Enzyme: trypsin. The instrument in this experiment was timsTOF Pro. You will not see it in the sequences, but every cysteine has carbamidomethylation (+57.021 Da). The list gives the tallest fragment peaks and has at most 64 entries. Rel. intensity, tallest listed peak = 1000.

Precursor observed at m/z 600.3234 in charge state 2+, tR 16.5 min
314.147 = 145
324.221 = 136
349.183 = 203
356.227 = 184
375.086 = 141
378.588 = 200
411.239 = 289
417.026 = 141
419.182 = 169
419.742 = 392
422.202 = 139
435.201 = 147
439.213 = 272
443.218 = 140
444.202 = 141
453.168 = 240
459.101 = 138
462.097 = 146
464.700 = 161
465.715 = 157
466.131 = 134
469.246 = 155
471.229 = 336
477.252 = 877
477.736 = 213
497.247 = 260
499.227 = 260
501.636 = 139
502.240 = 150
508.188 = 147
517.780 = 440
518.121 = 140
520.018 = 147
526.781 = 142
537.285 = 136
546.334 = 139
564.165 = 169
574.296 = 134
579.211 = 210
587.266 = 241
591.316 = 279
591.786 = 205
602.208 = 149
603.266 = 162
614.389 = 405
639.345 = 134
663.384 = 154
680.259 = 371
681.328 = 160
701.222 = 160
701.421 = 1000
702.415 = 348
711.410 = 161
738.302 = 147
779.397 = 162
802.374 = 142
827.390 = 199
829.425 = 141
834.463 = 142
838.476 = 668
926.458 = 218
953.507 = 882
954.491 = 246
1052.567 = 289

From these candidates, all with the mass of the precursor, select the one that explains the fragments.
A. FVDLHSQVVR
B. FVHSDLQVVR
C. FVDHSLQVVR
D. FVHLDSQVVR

FVDHSLQVVR, candidate C. Number of matched b and y ions: 6 for A, 6 for B, 9 for C and 4 for D.

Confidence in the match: secure
Fragment ions: 356.227 [y3-NH3], 419.742 [y7 2+], 471.229 [a4], 477.252 [y8 2+], 499.227 [b4], 517.780 [y9-H2O 2+], 591.316 [parent-H2O 2+], 614.389 [y5], 681.328 [b6-H2O], 701.421 [y6], 827.390 [b7], 838.476 [y7], 926.458 [b8], 953.507 [y8], 1052.567 [y9]